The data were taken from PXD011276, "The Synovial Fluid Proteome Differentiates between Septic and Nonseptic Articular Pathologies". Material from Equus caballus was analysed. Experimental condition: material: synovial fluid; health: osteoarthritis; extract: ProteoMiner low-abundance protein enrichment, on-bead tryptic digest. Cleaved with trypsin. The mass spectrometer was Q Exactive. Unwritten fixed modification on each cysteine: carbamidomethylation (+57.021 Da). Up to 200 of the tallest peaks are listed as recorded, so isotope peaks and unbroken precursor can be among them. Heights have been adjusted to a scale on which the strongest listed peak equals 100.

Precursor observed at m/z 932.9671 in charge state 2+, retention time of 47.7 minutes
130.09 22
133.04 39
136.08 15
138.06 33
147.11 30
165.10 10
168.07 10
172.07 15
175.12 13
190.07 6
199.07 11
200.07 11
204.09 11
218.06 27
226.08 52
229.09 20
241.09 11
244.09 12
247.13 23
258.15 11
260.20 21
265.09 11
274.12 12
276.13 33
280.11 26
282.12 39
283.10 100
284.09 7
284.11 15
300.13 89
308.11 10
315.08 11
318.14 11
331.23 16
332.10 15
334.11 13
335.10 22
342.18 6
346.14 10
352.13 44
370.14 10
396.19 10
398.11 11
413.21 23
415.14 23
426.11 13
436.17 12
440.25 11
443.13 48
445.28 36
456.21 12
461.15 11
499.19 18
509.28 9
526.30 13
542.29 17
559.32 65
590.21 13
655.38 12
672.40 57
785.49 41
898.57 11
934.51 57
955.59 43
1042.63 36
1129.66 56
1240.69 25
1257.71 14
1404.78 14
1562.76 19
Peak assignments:
147.11 → y1 +K
260.20 → y2 +I
331.23 → y3 +A
445.28 → y4 +N
559.32 → y5 +N
672.40 → y6 +L
785.49 → y7 +L
898.57 → y8 +L
955.59 → y9 +G
1042.63 → y10 +S
1129.66 → y11 +S
1257.71 → y12 +Q
1404.78 → y13 +F
244.09 → b2 +EN
461.15 → b4 +GC
130.09 → y1-NH3
542.29 → y5-NH3
655.38 → y6-NH3
1240.69 → y12-NH3
226.08 → b2-H2O
283.10 → b3-H2O
284.09 → b3-NH3
443.13 → b4-H2O
590.21 → b5-H2O
172.07 → int NG
190.07 → int GC-CO
218.06 → int GC
229.09 → int NN
258.15 → int SGL
276.13 → int FQ
280.11 → int CF-CO
300.13 → int NNA
308.11 → int CF
332.10 → int NGC
342.18 → int LNN
413.21 → int LNNA
436.17 → int CFQ
133.04 → imm(C(cam))
284.11 → b3-H2O 13C
Candidates, best first:
- ENGCFQSSGLLLNNAIK (prob. 99%)
Elemental formula: C79H129N23O27S | Theoretical neutral mass: 1863.9149 Da | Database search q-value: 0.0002 | Protein match: Pregnancy zone protein (LOC100061763, F6REX3) | Residues the ladder does not order: E1-N2, G3-C4